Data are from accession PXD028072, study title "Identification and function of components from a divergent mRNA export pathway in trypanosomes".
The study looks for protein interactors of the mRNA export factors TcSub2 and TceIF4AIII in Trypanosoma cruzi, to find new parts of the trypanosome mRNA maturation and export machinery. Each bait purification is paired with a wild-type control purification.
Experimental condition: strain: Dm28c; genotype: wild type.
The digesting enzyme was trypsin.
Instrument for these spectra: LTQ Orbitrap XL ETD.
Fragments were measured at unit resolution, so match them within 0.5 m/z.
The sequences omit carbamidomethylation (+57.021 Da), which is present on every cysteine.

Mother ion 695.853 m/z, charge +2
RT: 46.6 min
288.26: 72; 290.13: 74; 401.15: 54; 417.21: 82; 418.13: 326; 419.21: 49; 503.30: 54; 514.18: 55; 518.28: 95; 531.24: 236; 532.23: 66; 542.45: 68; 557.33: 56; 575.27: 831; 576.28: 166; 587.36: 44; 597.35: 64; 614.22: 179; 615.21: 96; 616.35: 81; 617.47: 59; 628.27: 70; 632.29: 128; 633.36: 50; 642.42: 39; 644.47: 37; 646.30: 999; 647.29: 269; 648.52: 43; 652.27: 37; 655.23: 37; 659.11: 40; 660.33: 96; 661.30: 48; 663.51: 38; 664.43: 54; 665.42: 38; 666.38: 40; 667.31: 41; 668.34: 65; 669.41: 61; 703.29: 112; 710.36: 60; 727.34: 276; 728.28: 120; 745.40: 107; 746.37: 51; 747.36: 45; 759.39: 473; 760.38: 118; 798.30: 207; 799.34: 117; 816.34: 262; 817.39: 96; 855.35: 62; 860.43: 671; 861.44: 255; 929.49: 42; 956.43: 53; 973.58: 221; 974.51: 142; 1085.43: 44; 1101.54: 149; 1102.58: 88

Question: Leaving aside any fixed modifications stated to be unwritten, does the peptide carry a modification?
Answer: No, none.

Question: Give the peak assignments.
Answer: y2+ (288.26), b2+ (290.13), b3-NH3+ (401.15), y3+ (417.21), b3+ (418.13), b3+ iso1 (419.21), a4+ (503.30), b4-NH3+ (514.18), y4+ (518.28), b4+ (531.24), b4+ iso1 (532.23), y5-H2O+ (557.33), y5+ (575.27), y5+ iso1 (576.28), b5-H2O+ (614.22), y6-H2O+ (628.27), b5+ (632.29), b5+ iso1 (633.36), y6+ (646.30), y6+ iso1 (647.29), b6-H2O+ (727.34), b6+ (745.40), b6+ iso1 (746.37), y7+ (759.39), y7+ iso1 (760.38), b7-H2O+ (798.30), b7+ (816.34), b7+ iso1 (817.39), b8-H2O+ (855.35), y8+ (860.43), y8+ iso1 (861.44), y9+ (973.58), b10-H2O+ (1085.43), y10+ (1101.54), y10+ iso1 (1102.58)

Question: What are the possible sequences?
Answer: CEQLTIAGTEIR
ID confidence: almost certain

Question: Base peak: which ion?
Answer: mz=646.30; ion=y6+; description=the last 6 residues (AGTEIR), charge 1+

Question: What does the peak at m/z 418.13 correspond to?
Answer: The ion observed at m/z 418.13 is b3+. It represents the first 3 residues (CEQ), charge 1+.